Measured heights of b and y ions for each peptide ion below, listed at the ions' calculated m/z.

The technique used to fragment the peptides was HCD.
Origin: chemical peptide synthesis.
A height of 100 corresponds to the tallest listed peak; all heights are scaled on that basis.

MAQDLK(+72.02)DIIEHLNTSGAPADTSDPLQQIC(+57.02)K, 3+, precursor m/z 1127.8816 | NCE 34
(446.170, 100) (b4)
(380.189, 68) (b6^2+)
(147.113, 47) (y1)
(203.085, 46) (b2)
(331.143, 43) (b3)
(987.482, 43) (b8)
(1909.932, 43) (b17)
(1366.667, 35) (b11)
(559.254, 34) (b5)
(874.398, 34) (b7)

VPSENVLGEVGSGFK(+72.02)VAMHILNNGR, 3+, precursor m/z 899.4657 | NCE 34
(1025.531, 100) (y9)
(823.453, 69) (y7)
(573.310, 58) (y5)
(1124.599, 54) (y10)
(979.499, 52) (y18^2+)
(527.246, 50) (b5)
(1036.041, 50) (y19^2+)
(954.494, 47) (y8)
(686.394, 40) (y6)
(1324.715, 30) (y11)
(836.933, 25) (y15^2+)
(460.226, 23) (y4)
(886.467, 22) (y16^2+)
(626.314, 22) (b6)
(1672.859, 21) (y15)
(925.463, 16) (b9)
(175.119, 16) (y1)
(662.861, 14) (y11^2+)
(197.128, 14) (b2)
(284.160, 14) (b3)
(764.906, 12) (y13^2+)
(1528.805, 12) (y13)
(413.203, 11) (b4)
(412.230, 11) (y7^2+)
(346.183, 11) (y3)
(1085.576, 11) (y20^2+)
(739.398, 10) (b7)
(1250.634, 9) (y23^2+)
(808.422, 9) (y14^2+)
(513.269, 8) (y9^2+)
(736.396, 8) (y12^2+)
(1615.837, 6) (y14)
(1471.784, 6) (y12)
(232.140, 6) (y2)
(1024.531, 6) (b10)
(1233.128, 5) (b23^2+)
(477.751, 5) (y8^2+)
(950.989, 4) (y17^2+)
(1957.991, 4) (y18)
(562.803, 3) (y10^2+)

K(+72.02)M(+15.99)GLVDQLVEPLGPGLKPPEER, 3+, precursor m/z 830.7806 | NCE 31
(627.310, 100) (y5)
(645.364, 75) (y12^2+)
(175.119, 61) (y1)
(1072.571, 50) (b9)
(348.159, 48) (b2)
(1079.584, 44) (y10)
(518.264, 41) (b4)
(1289.721, 36) (y12)
(304.162, 34) (y2)
(1072.092, 31) (y20^2+)
(405.180, 28) (b3)
(987.039, 27) (y18^2+)
(937.505, 27) (y17^2+)
(540.296, 26) (y10^2+)
(314.158, 25) (y5^2+)
(1022.563, 24) (y9)
(530.257, 19) (y4)
(1201.613, 18) (b10)
(860.418, 18) (b7)
(1418.764, 16) (y13)
(617.333, 16) (b5)
(709.886, 15) (y13^2+)
(755.405, 14) (y6)
(732.360, 13) (b6)
(815.962, 10) (y15^2+)
(511.785, 10) (y9^2+)
(759.420, 9) (y14^2+)
(706.379, 8) (b12^2+)
(973.502, 8) (b8)
(378.206, 7) (y6^2+)
(1517.832, 6) (y14)
(430.713, 5) (b7^2+)
(596.838, 5) (y11^2+)
(925.510, 4) (y8)
(433.204, 4) (y3)
(868.469, 3) (b16^2+)
(868.489, 3) (y7)
(734.889, 3) (b13^2+)
(1043.581, 3) (y19^2+)
(487.255, 3) (b8^2+)
(783.416, 3) (b14^2+)
(879.991, 3) (y16^2+)
(1874.002, 3) (y17)
(536.789, 2) (b9^2+)
(932.516, 1) (b17^2+)
(1468.772, 1) (b13)
(1192.668, 1) (y11)
(1735.930, 1) (b16)

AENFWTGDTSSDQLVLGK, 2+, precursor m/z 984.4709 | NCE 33
(315.130, 100) (b3)
(147.113, 67) (y1)
(317.218, 66) (y3)
(204.134, 58) (y2)
(201.087, 56) (b2)
(1320.664, 39) (y13)
(416.287, 38) (y4)
(1219.616, 35) (y12)
(462.198, 29) (b4)
(648.278, 19) (b5)
(1047.568, 15) (y10)
(657.429, 14) (y6)
(529.371, 13) (y5)
(946.520, 13) (y9)
(859.488, 10) (y8)

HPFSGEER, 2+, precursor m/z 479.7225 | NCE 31
(821.379, 100) (y7)
(235.119, 64) (b2)
(724.326, 62) (y6)
(411.193, 57) (y7^2+)
(577.258, 54) (y5)
(304.162, 39) (y2)
(175.119, 24) (y1)
(490.226, 8) (y4)
(784.326, 3) (b7)
(655.283, 2) (b6)
(382.187, 2) (b3)
(362.667, 1) (y6^2+)
(469.219, 1) (b4)
(433.204, 1) (y3)
(289.132, 1) (y5^2+)
(526.241, 1) (b5)
(392.667, 1) (b7^2+)
(245.616, 1) (y4^2+)

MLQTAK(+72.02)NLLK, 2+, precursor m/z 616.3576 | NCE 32
(859.525, 100) (y7)
(147.113, 68) (y1)
(987.583, 59) (y8)
(245.132, 43) (b2)
(373.190, 33) (b3)
(758.477, 31) (y6)
(487.324, 25) (y4)
(687.440, 25) (y5)
(260.197, 23) (y2)
(859.434, 12) (b7)
(1100.667, 11) (y9)
(373.281, 10) (y3)
(545.275, 5) (b5)
(474.238, 4) (b4)
(745.391, 2) (b6)
(494.295, 2) (y8^2+)
(1085.602, 1) (b9)
(550.837, 1) (y9^2+)

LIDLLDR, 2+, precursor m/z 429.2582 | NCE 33
(516.314, 100) (y4)
(175.119, 85) (y1)
(403.230, 81) (y3)
(744.425, 77) (y6)
(290.146, 15) (y2)
(342.202, 14) (b3)
(227.175, 10) (b2)
(455.286, 2) (b4)

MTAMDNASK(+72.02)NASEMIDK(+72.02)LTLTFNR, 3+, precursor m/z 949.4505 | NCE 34
(751.410, 100) (y6)
(537.278, 66) (y4)
(1179.637, 58) (y9)
(864.494, 49) (y7)
(175.119, 39) (y1)
(650.362, 36) (y5)
(1064.610, 25) (y8)
(436.230, 23) (y3)
(1292.721, 22) (y10)
(289.162, 17) (y2)
(735.280, 13) (b7)
(304.133, 11) (b3)
(1782.734, 9) (b16)
(1423.761, 8) (y11)
(233.095, 8) (b2)
(1207.508, 8) (b11)
(1136.471, 7) (b10)
(1552.804, 7) (y12)
(604.258, 6) (b11^2+)

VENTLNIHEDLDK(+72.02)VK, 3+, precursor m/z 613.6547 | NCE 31
(229.118, 100) (b2)
(805.923, 49) (y13^2+)
(147.113, 48) (y1)
(797.391, 47) (b13^2+)
(870.444, 44) (y14^2+)
(748.901, 29) (y12^2+)
(698.378, 27) (y11^2+)
(918.478, 27) (y7)
(1055.537, 25) (y8)
(584.814, 17) (y9^2+)
(246.181, 14) (y2)
(789.435, 12) (y6)
(1282.664, 11) (y10)
(641.836, 8) (y10^2+)
(674.408, 8) (y5)
(1165.548, 8) (b10)
(343.161, 8) (b3)
(1168.621, 6) (y9)
(446.297, 5) (y3)
(784.420, 5) (b7)
(1395.748, 5) (y11)
(525.764, 3) (b9^2+)
(697.333, 3) (b12^2+)
(921.479, 1) (b8)

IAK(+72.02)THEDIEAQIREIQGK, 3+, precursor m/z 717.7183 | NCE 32
(147.113, 100) (y1)
(185.128, 49) (b2)
(385.245, 40) (b3)
(204.134, 30) (y2)
(764.902, 29) (y13^2+)
(974.510, 20) (b16^2+)
(833.431, 19) (y14^2+)
(1003.021, 17) (b17^2+)
(853.939, 16) (b14^2+)
(1042.600, 16) (y9)
(752.394, 16) (b6)
(521.804, 14) (y9^2+)
(332.193, 11) (y3)
(883.955, 8) (y15^2+)
(971.563, 8) (y8)
(486.285, 7) (y8^2+)
(486.292, 7) (b4)
(1019.532, 7) (y17^2+)
(711.367, 6) (b12^2+)
(642.867, 6) (y11^2+)
(1171.643, 4) (y10)
(1308.643, 4) (b11)
(1399.754, 4) (y12)
(1109.547, 4) (b9)
(980.505, 3) (b8)
(843.505, 2) (y7)
(574.320, 2) (y5)
(910.481, 2) (b15^2+)
(867.421, 2) (b7)
(730.421, 1) (y6)

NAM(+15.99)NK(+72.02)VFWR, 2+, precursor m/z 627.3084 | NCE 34
(921.494, 100) (y6)
(508.267, 89) (y3)
(607.335, 84) (y4)
(175.119, 78) (y1)
(807.451, 43) (y5)
(361.198, 41) (y2)
(1068.530, 20) (y7)
(186.087, 15) (b2)
(333.123, 15) (b3)
(447.166, 9) (b4)
(647.282, 7) (b5)
(534.768, 7) (y7^2+)
(1079.498, 4) (b8)